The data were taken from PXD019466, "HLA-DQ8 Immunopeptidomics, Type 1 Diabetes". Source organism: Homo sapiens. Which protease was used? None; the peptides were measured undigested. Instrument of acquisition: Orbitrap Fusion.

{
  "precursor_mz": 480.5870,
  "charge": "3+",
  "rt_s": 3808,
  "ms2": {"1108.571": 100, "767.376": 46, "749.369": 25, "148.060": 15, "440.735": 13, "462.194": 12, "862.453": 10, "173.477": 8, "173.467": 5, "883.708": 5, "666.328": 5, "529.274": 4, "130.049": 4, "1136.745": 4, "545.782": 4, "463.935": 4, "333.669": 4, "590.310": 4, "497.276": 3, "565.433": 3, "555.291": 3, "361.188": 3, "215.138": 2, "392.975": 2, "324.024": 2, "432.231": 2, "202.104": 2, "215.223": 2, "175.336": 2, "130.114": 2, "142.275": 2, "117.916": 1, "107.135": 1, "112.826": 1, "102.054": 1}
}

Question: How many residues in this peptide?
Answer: Peptide length = 13 residues.

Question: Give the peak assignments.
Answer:
148.060	y1 +E
529.274	b5
666.328	b6 +H
333.669	b6²⁺
767.376	b7 +T
440.735	b8²⁺ +L
497.276	b9²⁺ +L
1108.571	b10 +D
590.310	b11²⁺ +A
130.049	y1-H2O
749.369	b7-H2O
862.453	b8-H2O
545.782	b10-H2O²⁺
215.138	int. TL
102.054	Imm-E

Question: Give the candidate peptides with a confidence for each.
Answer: RDASVHTLLDALE
Confidence: almost certain, 99%

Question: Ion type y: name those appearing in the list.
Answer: y1.

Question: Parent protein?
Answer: Tumor necrosis factor receptor superfamily member 10B (TNFRSF10B, O14763), residues 395 to 407.